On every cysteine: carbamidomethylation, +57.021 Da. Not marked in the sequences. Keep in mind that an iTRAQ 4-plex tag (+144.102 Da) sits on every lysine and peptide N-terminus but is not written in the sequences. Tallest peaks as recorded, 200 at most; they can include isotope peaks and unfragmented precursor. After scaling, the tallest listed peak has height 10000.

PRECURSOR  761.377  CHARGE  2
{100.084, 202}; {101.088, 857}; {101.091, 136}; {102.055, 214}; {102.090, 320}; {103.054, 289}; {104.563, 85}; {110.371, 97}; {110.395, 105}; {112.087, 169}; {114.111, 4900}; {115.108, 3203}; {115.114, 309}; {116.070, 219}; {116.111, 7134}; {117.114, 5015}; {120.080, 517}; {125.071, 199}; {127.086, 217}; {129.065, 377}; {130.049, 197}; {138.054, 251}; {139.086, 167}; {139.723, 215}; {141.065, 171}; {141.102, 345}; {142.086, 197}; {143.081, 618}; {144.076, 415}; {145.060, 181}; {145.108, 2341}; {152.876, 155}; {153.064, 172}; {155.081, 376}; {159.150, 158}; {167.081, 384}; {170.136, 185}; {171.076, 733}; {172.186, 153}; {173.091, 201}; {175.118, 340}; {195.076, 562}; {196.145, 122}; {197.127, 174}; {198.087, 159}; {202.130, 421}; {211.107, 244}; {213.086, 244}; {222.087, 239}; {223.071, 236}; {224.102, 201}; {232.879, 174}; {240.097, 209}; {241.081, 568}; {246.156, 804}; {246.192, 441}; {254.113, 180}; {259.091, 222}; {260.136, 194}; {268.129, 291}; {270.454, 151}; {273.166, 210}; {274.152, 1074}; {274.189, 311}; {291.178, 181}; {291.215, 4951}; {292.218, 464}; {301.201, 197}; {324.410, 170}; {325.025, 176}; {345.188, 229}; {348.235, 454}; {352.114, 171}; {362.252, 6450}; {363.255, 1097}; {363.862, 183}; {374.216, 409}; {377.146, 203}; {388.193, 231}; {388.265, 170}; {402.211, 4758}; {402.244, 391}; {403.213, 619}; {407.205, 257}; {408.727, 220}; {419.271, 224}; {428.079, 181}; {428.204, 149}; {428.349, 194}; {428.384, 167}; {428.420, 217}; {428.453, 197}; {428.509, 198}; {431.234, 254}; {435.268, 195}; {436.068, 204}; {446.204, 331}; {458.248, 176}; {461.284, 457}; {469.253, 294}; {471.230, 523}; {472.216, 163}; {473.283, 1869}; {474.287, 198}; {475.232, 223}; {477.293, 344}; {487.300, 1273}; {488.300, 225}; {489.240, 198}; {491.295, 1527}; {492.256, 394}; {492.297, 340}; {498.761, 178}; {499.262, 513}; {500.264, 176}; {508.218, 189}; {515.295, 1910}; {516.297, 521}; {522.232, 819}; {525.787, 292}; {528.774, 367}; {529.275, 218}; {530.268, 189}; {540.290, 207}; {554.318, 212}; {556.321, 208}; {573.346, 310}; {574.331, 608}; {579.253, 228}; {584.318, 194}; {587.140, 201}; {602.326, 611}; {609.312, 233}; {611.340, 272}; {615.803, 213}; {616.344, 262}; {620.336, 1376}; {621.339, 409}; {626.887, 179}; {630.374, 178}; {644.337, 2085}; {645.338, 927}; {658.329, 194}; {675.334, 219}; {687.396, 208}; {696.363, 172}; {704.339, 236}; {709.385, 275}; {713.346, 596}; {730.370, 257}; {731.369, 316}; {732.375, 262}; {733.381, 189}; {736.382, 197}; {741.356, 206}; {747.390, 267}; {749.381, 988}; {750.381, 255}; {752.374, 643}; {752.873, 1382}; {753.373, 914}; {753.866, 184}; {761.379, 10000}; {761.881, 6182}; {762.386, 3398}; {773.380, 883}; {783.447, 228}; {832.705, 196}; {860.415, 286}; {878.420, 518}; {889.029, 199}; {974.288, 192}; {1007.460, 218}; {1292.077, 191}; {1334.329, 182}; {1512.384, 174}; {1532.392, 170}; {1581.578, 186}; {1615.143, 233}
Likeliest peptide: EQLEEEEEAK
ID confidence: very high
Alternative assignments: none in contention
Modified residues: only the fixed ones; Formula: C58[13C]6H104N14[15N]2O26; Monoisotopic mass: 1520.7450 Da; Share of listed intensity explained: 72%; From protein: Myosin-9 (MYH9, P35579); Residues: 1343-1352; Species: Homo sapiens; Observed mass: 1520.739 Da
Fragment assignments: prec++ = 761.38; reporter = 116.11; y2+ = 362.25; prec++ iso1 = 761.88; reporter = 117.11; y1+ = 291.22; reporter = 114.11; b2+ = 402.21; prec++ iso2 = 762.39; reporter = 115.11; cleaved tag = 145.11; b4+ = 644.34; b3+ = 515.30; y3-H2O+ = 473.28; y3+ = 491.30; prec-NH3++ = 752.87; y4+ = 620.34; a3+ = 487.30; y2+ iso1 = 363.26; b1+ = 274.15; y5+ = 749.38; b4+ iso1 = 645.34; prec-NH3++ iso1 = 753.37; b5+ = 773.38; a1+ = 246.16; prec-H2O++ = 752.37; b2+ iso1 = 403.21; y4-H2O+ = 602.33; int EE-H2O = 241.08; b3+ iso1 = 516.30; y6+ = 878.42; y1+ iso1 = 292.22; a2+ = 374.22; y4+ iso1 = 621.34; y3+ iso1 = 492.30; y5-H2O+ = 731.37; y1-NH3+ = 274.19; reporter = 115.11; y6-H2O+ = 860.42; a4+ = 616.34; y5-H2O+ iso1 = 732.38; y5+ iso1 = 750.38; a3+ iso1 = 488.30; int EE = 259.09; y7+ = 1007.46; Imm-E = 102.06; y9-H2O++ = 615.80; y3-H2O+ iso1 = 474.29; y5-H2O+ iso2 = 733.38

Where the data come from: Taxon: Homo sapiens. Sample details: material: brain vessel tissue; groups in itraq mix: control and three intracranial aneurysm subgroups (pooled). The peptides come from proteins digested with trypsin. Spectra from LTQ Orbitrap, fragmentation method HCD.